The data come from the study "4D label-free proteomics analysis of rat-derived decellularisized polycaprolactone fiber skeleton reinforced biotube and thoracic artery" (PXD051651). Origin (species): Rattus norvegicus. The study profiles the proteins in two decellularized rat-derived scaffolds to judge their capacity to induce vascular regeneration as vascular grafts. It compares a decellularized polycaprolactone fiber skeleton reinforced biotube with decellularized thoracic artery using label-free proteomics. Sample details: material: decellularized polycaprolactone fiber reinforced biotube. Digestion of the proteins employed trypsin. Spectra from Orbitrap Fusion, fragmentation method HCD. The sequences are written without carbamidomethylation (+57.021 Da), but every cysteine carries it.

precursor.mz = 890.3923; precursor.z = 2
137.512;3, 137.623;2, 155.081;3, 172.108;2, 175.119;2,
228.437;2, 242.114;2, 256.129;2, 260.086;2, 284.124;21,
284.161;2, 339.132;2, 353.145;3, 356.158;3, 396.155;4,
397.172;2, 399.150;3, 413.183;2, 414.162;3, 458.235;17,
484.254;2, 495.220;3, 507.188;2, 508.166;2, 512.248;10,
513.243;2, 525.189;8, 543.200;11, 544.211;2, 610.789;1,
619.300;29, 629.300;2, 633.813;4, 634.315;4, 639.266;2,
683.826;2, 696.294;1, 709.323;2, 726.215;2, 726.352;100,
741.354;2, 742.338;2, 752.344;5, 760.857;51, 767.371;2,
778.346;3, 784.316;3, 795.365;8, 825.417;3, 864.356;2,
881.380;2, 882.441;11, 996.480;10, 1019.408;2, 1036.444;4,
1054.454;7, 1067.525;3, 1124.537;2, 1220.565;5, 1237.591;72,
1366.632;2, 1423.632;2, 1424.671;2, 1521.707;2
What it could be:
  DGSPGEP[+15.9949]GANGVPGNPGER - 90%
Molecular formula: C71H110N24O30 | Precursor mass error: -6.7 ppm | Intensity explained: 87% | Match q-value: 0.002 | Protein: Collagen alpha-1(III) chain (Col3a1, P13941) | Location: 466-484 | Organism: Rattus norvegicus | Stretches of unproven order: D1-S3, G14-N15, P16-E18
Fragment matches: 155.081 -> internal PG; 175.119 -> y1; 242.114 -> internal GSP; 260.086 -> b3; 284.124 -> internal PGE; 339.132 -> b4-H2O; 356.158 -> internal P[+15.9949]GAN; 396.155 -> b5-H2O; 397.172 -> internal PGEP[+15.9949]; 414.162 -> b5; 458.235 -> y4; 512.248 -> internal P[+15.9949]GANGV; 525.189 -> b6-H2O; 543.200 -> b6; 610.789 -> y13-NH3++; 619.300 -> y13++; 629.300 -> y6; 683.826 -> y14++; 709.323 -> y7-NH3; 726.352 -> y7; 752.344 -> y16-NH3++; 760.857 -> y16++; 784.316 -> b9; 795.365 -> y17-H2O++; 825.417 -> y8; 881.380 -> parent-H2O++; 882.441 -> y9; 996.480 -> y10; 1036.444 -> b12-H2O; 1054.454 -> b12; 1067.525 -> y11; 1124.537 -> y12; 1220.565 -> y13-NH3; 1237.591 -> y13; 1366.632 -> y14; 1423.632 -> y15